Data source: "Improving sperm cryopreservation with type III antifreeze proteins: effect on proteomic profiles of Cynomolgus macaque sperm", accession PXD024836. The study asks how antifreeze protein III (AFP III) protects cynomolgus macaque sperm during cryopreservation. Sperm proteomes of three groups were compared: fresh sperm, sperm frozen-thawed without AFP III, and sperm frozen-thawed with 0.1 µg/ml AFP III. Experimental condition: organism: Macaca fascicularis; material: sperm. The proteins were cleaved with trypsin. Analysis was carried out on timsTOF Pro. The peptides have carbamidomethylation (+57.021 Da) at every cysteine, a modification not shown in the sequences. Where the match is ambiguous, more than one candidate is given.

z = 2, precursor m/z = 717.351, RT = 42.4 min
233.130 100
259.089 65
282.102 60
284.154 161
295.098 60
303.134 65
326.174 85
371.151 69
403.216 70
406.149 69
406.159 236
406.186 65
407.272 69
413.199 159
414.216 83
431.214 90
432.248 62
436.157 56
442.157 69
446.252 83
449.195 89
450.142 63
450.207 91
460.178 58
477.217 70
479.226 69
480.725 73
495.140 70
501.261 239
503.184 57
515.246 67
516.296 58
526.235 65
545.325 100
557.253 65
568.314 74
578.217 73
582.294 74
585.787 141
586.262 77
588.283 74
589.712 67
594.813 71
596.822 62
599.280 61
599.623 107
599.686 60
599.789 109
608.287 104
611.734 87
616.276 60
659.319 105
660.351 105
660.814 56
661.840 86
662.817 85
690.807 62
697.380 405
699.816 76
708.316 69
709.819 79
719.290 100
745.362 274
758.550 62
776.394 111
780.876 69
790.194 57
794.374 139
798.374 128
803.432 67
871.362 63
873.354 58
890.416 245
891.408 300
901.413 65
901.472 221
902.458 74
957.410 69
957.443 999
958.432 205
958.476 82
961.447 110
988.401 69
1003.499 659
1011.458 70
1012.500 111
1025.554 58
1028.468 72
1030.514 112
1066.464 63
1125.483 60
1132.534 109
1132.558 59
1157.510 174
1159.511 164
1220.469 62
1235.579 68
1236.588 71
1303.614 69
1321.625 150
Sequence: ISTELDDDLSLGR (0.99)
Monoisotopic mass: 1432.7046 Da; Precursor neutral mass: 1432.687 Da; Order not shown by the fragments: S2-T3, D8-L9, S10-R13
Peak identities: {"y4": 432.248, "y6": 660.351, "y8": 890.416, "y9": 1003.499, "y10": 1132.558, "y12++": 660.814, "b4": 431.214, "b6": 659.319, "y11-H2O++": 608.287, "y12-NH3": 1303.614, "b3-H2O": 284.154, "b4-H2O": 413.199, "b8-H2O": 871.362, "a4": 403.216}